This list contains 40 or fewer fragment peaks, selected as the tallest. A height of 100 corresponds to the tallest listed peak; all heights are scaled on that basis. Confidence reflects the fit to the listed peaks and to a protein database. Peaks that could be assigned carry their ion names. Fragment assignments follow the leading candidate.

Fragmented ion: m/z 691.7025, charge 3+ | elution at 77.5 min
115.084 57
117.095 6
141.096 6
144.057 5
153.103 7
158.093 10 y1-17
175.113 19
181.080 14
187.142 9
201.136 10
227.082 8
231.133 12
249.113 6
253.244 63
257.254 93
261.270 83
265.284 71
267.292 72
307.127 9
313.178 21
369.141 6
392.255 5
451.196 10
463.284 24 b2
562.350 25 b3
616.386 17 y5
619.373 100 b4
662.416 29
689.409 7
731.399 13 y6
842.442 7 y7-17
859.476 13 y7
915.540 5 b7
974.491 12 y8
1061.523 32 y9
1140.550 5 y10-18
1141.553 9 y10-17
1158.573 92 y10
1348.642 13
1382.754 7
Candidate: (+304.21)-SAVGAPQPSDQDTLVQR
Probability: 0.99
Could also be: none found
Modified residues: a TMTpro tag on the N-terminus
Elemental formula: C81[13C]7H146N24[15N]2O31
Monoisotopic mass: 2072.0823 Da
Mass error: +1.6 ppm
Intensity explained: 36%
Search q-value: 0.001
Cleavage: one end was not made by the enzyme

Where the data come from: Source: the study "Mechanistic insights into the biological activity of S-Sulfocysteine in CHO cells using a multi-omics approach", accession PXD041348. Organism of origin: Cricetulus griseus. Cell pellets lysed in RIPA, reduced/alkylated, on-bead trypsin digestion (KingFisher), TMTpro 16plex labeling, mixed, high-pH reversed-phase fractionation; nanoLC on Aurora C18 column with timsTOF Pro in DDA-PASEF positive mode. Conditions of this sample: run type: fraction series; strain: CHO-K1 GS; material: cells; extract: tryptic peptides, high pH reversed-phase fraction; fraction: fraction 1. Proteins were subjected to digestion with trypsin. What were the spectra measured on? timsTOF Pro.